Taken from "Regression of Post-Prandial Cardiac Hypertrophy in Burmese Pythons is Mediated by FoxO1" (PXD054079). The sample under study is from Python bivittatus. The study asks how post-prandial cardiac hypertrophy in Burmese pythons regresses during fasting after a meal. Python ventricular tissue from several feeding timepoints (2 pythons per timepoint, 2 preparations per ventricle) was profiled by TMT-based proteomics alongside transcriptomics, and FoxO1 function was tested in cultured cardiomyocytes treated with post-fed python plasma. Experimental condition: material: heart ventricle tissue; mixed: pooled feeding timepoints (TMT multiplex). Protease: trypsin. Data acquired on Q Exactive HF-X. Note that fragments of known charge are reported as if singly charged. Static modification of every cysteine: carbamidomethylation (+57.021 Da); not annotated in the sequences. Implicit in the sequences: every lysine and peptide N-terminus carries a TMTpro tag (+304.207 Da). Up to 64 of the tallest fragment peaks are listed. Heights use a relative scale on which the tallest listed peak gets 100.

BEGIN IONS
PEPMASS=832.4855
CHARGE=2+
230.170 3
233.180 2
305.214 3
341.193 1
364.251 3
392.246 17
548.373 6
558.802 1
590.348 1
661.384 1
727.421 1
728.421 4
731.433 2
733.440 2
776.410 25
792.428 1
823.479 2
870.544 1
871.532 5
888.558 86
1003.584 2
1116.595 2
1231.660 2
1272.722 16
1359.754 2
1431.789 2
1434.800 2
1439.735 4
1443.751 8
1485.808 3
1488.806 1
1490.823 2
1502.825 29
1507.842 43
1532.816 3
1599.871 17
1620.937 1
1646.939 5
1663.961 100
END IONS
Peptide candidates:
* SPTADPSRPK (confidence 0.99)
Modifications: only the fixed ones
Molecular formula: C60[13C]14H124N16[15N]4O22
Error: +0.9 ppm
Intensity explained: 66%
Bonds covered: 5 of 9
Source protein: Microtubule-associated protein (MAP4, A0A9F5IVT9)
Position in protein: 2297-2306
Species: Python bivittatus
Observed mass: 1662.956 Da
Labelled peaks: 548.373 = y2; 888.558 = y5; 1003.584 = y6; 1272.722 = y9; 392.246 = b1; 590.348 = b3; 661.384 = b4; 776.410 = b5; 1116.595 = b8; 558.802 = b8++; 870.544 = y5-H2O; 871.532 = y5-NH3; 364.251 = a1; 823.479 = precursor-H2O++; 1663.961 = precursor; 341.193 = int(PSR); 305.214 = tag ion